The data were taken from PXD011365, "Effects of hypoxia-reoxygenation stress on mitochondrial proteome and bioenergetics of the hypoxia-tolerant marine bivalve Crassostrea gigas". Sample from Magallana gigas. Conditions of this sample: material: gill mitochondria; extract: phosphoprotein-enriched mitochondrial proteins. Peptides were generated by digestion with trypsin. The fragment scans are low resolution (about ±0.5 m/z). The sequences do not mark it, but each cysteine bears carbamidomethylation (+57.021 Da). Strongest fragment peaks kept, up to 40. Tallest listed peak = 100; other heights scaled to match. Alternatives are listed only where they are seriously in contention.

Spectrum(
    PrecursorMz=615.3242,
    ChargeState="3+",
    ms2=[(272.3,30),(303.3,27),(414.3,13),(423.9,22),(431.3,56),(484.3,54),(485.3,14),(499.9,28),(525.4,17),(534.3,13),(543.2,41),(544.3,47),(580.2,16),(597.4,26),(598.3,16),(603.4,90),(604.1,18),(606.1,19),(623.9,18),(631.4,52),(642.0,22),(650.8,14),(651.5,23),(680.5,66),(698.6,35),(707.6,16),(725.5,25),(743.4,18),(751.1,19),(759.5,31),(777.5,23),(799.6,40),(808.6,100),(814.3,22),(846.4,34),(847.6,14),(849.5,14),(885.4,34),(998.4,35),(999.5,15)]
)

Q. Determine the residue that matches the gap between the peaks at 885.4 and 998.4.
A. The step is 113.0; leucine or isoleucine (L/I) has residue mass 113.1 and matches it.

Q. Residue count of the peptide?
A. The peptide is 17 residues long.

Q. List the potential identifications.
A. DLDQASLAAISQSLQQR, 99%

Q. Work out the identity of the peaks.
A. 808.6 y15(2+); 431.3 y3; 631.4 y5; 544.3 y4; 543.2 b5; 698.6 b14-H2O(2+); 998.4 b10; 885.4 b9; 846.4 y7; 759.5 y6; 499.9 b10(2+); 303.3 y2; 651.5 y12(2+); 642.0 b13-H2O(2+); 814.3 b8; 423.9 y7(2+); 751.1 y14(2+); 743.4 b7; 707.6 b14(2+); 999.5 b10 isotope; 650.8 b13(2+); 847.6 y7 isotope; 534.3 b11-H2O(2+)

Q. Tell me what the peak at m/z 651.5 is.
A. For m/z 651.5, the assignment is y12(2+): the last 12 residues (SLAAISQSLQQR), charge 2+.

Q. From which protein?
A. Talin-1 (A0A8W8NQ89), residues 1660 to 1676; number of other genes with the same peptide: 7.

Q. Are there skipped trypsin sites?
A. No missed cleavages.